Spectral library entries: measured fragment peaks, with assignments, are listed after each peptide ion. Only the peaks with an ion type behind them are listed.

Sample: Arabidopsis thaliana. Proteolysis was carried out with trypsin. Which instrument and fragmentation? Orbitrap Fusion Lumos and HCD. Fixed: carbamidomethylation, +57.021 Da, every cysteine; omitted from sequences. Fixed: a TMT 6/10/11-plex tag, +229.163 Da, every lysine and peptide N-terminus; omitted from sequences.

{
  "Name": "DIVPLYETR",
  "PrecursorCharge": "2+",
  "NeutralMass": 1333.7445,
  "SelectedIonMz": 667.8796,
  "mz": [136.076, 158.092, 175.119, 230.170, 259.140, 276.167, 293.113, 345.198, 430.287, 458.282, 503.251, 529.356, 557.351, 654.404, 658.876, 761.385, 767.488, 778.410, 877.480, 902.558, 930.552, 990.563, 1059.593],
  "intensity": [29.27, 9.01, 29.70, 35.45, 15.66, 83.57, 6.41, 52.08, 19.94, 59.39, 8.83, 10.66, 100.00, 7.51, 8.21, 13.36, 45.02, 52.14, 26.68, 6.75, 15.73, 43.99, 28.91],
  "ann": ["Imm-Y", "y1-NH3", "y1", "cleaved tag", "y2-NH3", "y2", "int(YE)", "b1", "a2", "b2", "int(PLYE)", "a3", "b3", "b4", "parent-H2O++", "y6-NH3", "b5", "y6", "y7", "a6", "b6", "y8", "b7"]
}
Probability: 0.99

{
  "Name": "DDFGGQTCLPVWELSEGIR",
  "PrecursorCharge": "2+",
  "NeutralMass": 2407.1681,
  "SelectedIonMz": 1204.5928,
  "mz": [158.092, 175.119, 230.170, 316.130, 328.198, 345.197, 345.225, 460.225, 512.251, 561.299, 579.298, 607.293, 664.315, 674.384, 721.337, 803.427, 821.400, 849.396, 922.452, 950.444, 989.507, 1082.479, 1088.569, 1110.475, 1185.628, 1223.557, 1298.709, 1419.677, 1458.740, 1559.792, 1801.885, 1948.969],
  "intensity": [7.34, 28.02, 26.57, 6.11, 7.02, 31.05, 36.75, 100.00, 11.35, 14.41, 9.72, 18.28, 22.19, 34.93, 20.66, 11.37, 17.05, 33.16, 6.61, 16.41, 21.52, 18.81, 6.08, 42.63, 68.88, 42.87, 13.77, 11.44, 10.15, 12.82, 9.59, 10.04],
  "ann": ["y1-NH3", "y1", "cleaved tag", "int(WE)", "y3-NH3", "b1", "y3", "b2", "int(PVWE)", "y5", "a3", "b3", "b4", "y6", "b5", "y7", "a6", "b6", "a7", "b7", "y8", "a8", "y9", "b8", "y10", "b9", "y11", "b11", "y12", "y13", "y16", "y17"]
}
Probability: 0.99